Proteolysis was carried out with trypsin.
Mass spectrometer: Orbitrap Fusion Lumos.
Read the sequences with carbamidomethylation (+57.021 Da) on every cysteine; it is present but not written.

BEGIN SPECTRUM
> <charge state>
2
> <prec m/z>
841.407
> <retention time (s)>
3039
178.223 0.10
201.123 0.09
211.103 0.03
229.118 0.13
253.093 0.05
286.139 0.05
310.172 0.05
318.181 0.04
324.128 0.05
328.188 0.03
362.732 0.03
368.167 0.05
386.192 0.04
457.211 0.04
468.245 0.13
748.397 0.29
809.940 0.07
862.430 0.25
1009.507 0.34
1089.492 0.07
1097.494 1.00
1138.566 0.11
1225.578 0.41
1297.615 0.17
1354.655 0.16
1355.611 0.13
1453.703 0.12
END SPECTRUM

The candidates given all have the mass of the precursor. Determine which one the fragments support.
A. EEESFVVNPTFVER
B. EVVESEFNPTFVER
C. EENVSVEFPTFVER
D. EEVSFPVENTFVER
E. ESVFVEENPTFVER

Pick B, EVVESEFNPTFVER. Counting the matched b and y ions gives 2 for A, 8 for B, 1 for C, 0 for D and 2 for E.

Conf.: 0.99
Labelled peaks: 201.123 [a2] | 229.118 [b2] | 310.172 [b3-H2O] | 328.188 [b3] | 748.397 [y6] | 862.430 [y7] | 1009.507 [y8] | 1138.566 [y9] | 1225.578 [y10] | 1453.703 [y12]